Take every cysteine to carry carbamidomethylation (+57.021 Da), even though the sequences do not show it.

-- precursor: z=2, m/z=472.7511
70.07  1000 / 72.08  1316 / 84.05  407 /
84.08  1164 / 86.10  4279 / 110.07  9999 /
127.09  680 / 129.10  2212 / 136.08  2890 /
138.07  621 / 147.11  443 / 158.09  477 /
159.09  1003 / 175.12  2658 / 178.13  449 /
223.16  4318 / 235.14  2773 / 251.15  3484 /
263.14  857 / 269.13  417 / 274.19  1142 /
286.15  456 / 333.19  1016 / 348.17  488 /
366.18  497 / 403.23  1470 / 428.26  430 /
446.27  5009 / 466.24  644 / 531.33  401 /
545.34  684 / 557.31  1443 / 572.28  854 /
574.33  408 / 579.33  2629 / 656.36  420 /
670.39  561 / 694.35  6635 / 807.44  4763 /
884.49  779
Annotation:
175.12,y(1)
466.24,y(3)
579.33,y(4)
694.35,y(5)
807.44,y(6)
251.15,b(2)
366.18,b(3)
158.09,y(1)-NH3
286.15,y(2)-NH3
348.17,b(3)-H2O
223.16,a(2)
84.05,imm. Q-NH3
86.10,imm. L/I
110.07,imm. H
136.08,imm. Y
Match: HIDIYQR
Posterior probability: 50%
Runners-up: HLDIYQR 50%
The I/L forms fit the peaks equally well.
Precursor neutral mass: 943.488 Da

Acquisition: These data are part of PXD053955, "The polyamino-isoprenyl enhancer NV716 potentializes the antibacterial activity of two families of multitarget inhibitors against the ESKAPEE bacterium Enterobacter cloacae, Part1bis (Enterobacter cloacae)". Material from Enterobacter cloacae was analysed. Sample conditions: strain: ATCC 23355; material: cell lysate; extract: streptavidin enrichment of click-labelled proteins. Digestion was done with trypsin. Instrument of acquisition: Q Exactive Plus. The peak lists were processed by MaxQuant, which moves fragments of known charge to their 1+ m/z.